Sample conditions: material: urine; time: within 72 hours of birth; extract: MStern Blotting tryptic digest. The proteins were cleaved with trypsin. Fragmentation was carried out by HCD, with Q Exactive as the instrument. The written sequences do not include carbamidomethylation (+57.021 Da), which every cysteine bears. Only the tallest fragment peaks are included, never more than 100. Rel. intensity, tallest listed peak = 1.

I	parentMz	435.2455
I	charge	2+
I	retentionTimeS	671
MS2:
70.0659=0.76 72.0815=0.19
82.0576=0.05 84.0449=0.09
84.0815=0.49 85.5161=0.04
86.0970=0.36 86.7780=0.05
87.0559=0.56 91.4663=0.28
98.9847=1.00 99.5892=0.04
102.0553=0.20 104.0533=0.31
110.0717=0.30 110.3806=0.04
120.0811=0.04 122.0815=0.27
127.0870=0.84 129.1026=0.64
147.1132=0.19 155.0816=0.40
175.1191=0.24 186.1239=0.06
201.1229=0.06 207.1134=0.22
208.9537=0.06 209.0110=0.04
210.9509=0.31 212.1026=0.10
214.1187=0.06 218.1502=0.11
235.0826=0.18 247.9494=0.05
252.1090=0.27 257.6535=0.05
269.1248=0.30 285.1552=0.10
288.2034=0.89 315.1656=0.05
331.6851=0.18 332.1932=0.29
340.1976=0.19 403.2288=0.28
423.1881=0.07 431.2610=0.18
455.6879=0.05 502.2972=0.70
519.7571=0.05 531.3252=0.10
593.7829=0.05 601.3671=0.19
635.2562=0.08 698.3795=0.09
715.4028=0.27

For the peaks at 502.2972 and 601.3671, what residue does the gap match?
The two peaks differ by 99.0699; this matches valine (V), residue mass 99.0684.

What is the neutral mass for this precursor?
A neutral mass of 868.476 Da follows from (m/z − 1.00728) × 2.

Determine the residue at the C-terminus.
Lysine (K).

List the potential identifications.
GPNVAVNAK
ID confidence: 99%

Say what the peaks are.
70.0659 [imm P], 72.0815 [imm V], 84.0815 [imm K-NH3], 87.0559 [imm N], 127.0870 [a2], 129.1026 [y1-H2O], 147.1132 [y1], 155.0816 [b2], 201.1229 [y2-NH3], 218.1502 [y2], 269.1248 [b3], 285.1552 [internal NVA], 315.1656 [y3-NH3], 332.1932 [y3], 431.2610 [y4], 502.2972 [y5], 601.3671 [y6], 698.3795 [y7-NH3]

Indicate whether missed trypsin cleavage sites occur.
It has none.

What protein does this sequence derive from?
Basement membrane-specific heparan sulfate proteoglycan core protein (HSPG2, P98160), residues 4321 to 4329.

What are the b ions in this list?
b2 and b3.